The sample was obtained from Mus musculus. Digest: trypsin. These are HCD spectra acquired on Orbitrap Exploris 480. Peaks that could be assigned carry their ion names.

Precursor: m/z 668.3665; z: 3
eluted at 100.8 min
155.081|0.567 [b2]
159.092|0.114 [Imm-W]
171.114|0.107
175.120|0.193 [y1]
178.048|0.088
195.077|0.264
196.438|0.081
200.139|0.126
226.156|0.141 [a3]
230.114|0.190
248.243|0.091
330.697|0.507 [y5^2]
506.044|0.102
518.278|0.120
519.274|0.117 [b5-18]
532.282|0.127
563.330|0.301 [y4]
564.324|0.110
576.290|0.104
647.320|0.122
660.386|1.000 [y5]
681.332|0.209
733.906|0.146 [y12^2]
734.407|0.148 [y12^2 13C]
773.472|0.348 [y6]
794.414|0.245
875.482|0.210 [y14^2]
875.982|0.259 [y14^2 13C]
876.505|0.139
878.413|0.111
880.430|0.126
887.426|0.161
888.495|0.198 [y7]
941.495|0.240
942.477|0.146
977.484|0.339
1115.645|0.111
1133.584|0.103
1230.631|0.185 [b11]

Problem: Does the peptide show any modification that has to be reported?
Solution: No, none.

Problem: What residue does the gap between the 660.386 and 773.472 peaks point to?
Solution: Observed difference: 113.086. Matching residue: leucine or isoleucine (L/I). Residue mass: 113.084.

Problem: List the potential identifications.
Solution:
1) GPVPWHTINLDLPPYKR | secure

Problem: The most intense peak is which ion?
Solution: The peak at m/z 660.386 is y5: the last 5 residues (PPYKR), charge 1+.

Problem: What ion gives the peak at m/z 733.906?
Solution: m/z 733.906 is identified as y12^2, representing the last 12 residues (HTINLDLPPYKR), charge 2+.

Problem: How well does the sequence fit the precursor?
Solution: Compared with the calculated m/z (668.3669), the error amounts to -0.6 ppm.

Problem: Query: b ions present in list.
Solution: b2 and b11.